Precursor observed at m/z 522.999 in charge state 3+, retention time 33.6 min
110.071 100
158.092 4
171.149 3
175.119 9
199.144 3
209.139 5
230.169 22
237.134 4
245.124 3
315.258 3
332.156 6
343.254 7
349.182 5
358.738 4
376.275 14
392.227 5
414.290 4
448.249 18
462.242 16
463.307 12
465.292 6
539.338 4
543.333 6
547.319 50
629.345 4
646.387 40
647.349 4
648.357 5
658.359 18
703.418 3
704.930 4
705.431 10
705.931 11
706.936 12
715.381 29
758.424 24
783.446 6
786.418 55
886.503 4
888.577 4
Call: [TMT6plex]-K[TMT6plex]EVNVYK[TMT6plex]
How sure: 90%
Also possible: n/a
Mods: a TMT 6/10/11-plex tag on the N-terminus, a TMT 6/10/11-plex tag on K1 and a TMT 6/10/11-plex tag on K7 | Molecular formula: C64[13C]12H126N13[15N]3O18 | Calculated monoisotopic mass: 1565.9750 Da | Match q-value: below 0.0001 | Species: Mus musculus | Observed mass: 1565.975 Da
Peak assignments: y(1) = 376.28 | y(2) = 539.34 | b(2)++ = 358.74 | b(4)++ = 465.29 | cleaved tag = 230.17
Apparently also in the isolation window: [TMT6plex]-LAEDGAHVVVSSR, 3+, precursor 523.62. Ions: y(1) = 175.12 | y(3) = 349.18 | b(2) = 414.29 | y(4) = 448.25 | b(3) = 543.33 | y(5) = 547.32 | y(6) = 646.39 | b(4) = 658.36 | b(5) = 715.38 | y(7) = 783.45 | b(6) = 786.42

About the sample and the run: The analysed material came from Mus musculus. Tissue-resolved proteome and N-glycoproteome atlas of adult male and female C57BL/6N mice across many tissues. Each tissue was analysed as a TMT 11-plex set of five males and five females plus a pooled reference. The sample: strain: C57BL/6N; sex: male and female mixed in TMT set. The protease used was trypsin. Run on Orbitrap Exploris 240, fragmented with HCD.